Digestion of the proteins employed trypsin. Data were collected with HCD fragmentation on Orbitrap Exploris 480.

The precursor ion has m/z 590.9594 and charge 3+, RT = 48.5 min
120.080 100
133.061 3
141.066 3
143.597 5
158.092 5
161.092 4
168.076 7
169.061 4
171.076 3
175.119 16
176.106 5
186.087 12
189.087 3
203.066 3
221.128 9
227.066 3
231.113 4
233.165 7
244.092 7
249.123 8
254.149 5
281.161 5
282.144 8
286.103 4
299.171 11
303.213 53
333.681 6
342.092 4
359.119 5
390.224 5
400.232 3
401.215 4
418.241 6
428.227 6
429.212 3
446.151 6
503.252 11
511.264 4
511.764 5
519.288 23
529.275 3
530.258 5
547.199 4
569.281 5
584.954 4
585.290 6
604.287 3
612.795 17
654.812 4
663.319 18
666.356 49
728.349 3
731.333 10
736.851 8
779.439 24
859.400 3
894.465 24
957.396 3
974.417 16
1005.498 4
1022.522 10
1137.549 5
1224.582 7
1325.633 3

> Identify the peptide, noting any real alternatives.
QGLFTSDQDLFTDKR
Confidence: secure, 99%
Other candidates: n/a

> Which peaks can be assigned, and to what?
120.080 -> imm. F, 143.597 -> y2-NH3 2+, 158.092 -> a2, 161.092 -> internal-TS-CO, 168.076 -> b2-H2O, 169.061 -> b2-NH3, 171.076 -> internal-TS-H2O, 175.119 -> y1, 186.087 -> b2, 189.087 -> internal-TS, 203.066 -> internal-SD, 221.128 -> internal-FT-CO, 231.113 -> internal-FT-H2O, 244.092 -> internal-DQ, 249.123 -> internal-FT, 281.161 -> b3-H2O, 282.144 -> b3-NH3, 299.171 -> b3, 303.213 -> y2, 333.681 -> y5 2+, 359.119 -> internal-DQD, 390.224 -> y6 2+, 400.232 -> y3-H2O, 401.215 -> y3-NH3, 418.241 -> y3, 428.227 -> b4-H2O, 429.212 -> b4-NH3, 446.151 -> internal-SDQD, 503.252 -> y8-NH3 2+, 511.764 -> y8 2+, 519.288 -> y4, 529.275 -> b5-H2O, 530.258 -> b5-NH3, 569.281 -> y9 2+, 584.954 -> precursor-H2O 3+, 585.290 -> precursor-H2O 3+ M+1, 604.287 -> y10-NH3 2+, 612.795 -> y10 2+, 663.319 -> y11 2+, 666.356 -> y5, 731.333 -> b7-H2O, 736.851 -> y12 2+, 779.439 -> y6, 859.400 -> b8-H2O, 894.465 -> y7, 974.417 -> b9-H2O, 1005.498 -> y8-NH3, 1022.522 -> y8, 1137.549 -> y9, 1224.582 -> y10, 1325.633 -> y11

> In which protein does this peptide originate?
Peroxidase (DARMORV10_C06P45730.1, A0A816QWH5, Brassica napus), residues 281 to 295; number of other genes with the same peptide: 3.

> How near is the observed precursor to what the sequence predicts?
The mass error is -1.2 ppm, as the calculated m/z is 590.9601.

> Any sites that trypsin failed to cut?
1 in total, after K14.